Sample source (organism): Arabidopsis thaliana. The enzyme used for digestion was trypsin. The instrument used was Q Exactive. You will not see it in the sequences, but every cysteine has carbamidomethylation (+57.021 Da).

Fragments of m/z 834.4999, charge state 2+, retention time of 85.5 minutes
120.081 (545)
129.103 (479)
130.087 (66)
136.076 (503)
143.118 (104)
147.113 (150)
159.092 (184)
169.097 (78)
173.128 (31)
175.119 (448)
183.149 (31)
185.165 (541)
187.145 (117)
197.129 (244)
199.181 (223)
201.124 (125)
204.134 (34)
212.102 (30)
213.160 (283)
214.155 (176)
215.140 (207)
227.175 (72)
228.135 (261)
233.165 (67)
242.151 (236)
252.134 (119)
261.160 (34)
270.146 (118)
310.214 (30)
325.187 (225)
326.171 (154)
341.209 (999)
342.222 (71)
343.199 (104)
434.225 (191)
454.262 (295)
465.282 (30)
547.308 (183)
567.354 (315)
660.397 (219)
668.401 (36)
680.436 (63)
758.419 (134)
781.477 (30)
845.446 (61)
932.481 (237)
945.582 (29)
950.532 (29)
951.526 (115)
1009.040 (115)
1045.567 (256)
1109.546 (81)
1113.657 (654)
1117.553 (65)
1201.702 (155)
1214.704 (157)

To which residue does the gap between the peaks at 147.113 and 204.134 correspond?
The observed gap, 57.021, agrees with the residue mass of glycine (G), 57.021.

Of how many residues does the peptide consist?
16 residues long.

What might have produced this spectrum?
LVQLTPATAILLTEGK
Reliability: secure
Not ruled out: nothing close

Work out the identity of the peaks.
147.113 y1, 204.134 y2, 434.225 y4, 547.308 y5, 660.397 y6, 1113.657 y11, 1214.704 y12, 213.160 b2, 129.103 y1-18, 130.087 y1-17, 185.165 a2, 252.134 int(TPA-18), 270.146 int(TPA), 325.187 int(QLT-18), 343.199 int(QLT), 567.354 int(PATAIL)

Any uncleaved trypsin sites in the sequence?
Zero.